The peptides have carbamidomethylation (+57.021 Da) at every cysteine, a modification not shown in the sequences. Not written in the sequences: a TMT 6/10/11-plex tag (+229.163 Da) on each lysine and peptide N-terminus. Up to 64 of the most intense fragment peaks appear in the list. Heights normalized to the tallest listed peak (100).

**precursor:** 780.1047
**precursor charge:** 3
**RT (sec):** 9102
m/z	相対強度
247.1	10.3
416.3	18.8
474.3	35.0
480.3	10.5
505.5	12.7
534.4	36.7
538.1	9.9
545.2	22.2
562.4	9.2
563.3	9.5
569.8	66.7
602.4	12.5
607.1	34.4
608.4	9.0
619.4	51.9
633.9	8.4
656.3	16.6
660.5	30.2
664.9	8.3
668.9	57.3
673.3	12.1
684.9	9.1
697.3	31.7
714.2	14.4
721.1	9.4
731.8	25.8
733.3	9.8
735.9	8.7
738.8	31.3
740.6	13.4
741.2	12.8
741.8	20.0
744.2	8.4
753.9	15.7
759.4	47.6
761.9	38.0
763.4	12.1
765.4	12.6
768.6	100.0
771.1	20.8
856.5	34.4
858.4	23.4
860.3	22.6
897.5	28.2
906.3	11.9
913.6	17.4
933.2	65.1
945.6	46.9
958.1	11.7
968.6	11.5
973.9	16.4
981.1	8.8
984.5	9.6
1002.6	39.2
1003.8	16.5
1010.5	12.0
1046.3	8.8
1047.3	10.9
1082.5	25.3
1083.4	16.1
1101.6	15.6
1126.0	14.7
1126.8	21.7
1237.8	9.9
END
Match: SVPFPVGPGAVVGSVDVADLAR
Assignment confidence: very high
Elemental formula: C103[13C]4H173N26[15N]O31
Theoretical neutral mass: 2337.2895 Da
Share of listed intensity explained: 56%
From protein: F-box domain-containing protein (PAPYR_3496, A0ABQ8UMQ5)
Position in protein: 326-347
Termini: one end was not made by the enzyme
Peak annotations: {"y(4)": 474.3, "y(5)": 545.2, "y(7)": 759.4, "y(8)": 858.4, "y(9)": 945.6, "y(10)": 1002.6, "y(11)": 1101.6, "y(14)²⁺": 664.9, "y(16)²⁺": 741.8, "b(2)": 416.3, "b(4)": 660.5, "b(6)": 856.5, "b(8)": 1010.5, "b(9)²⁺": 534.4, "b(10)²⁺": 569.8, "b(11)": 1237.8, "b(11)²⁺": 619.4, "b(12)²⁺": 668.9, "b(13)²⁺": 697.3, "b(14)²⁺": 741.2, "b(17)²⁺": 897.5, "b(18)²⁺": 933.2, "b(20)²⁺": 1047.3, "b(21)²⁺": 1082.5, "y(10)-H2O": 984.5, "b(7) or y(19)²⁺": 913.6, "y(10)+i": 1003.8}

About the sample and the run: The sample under study is from Paratrimastix pyriformis. Digestion was done with trypsin. Acquired on Orbitrap Fusion with CID. MS2 resolution: low (0.5 m/z tolerance).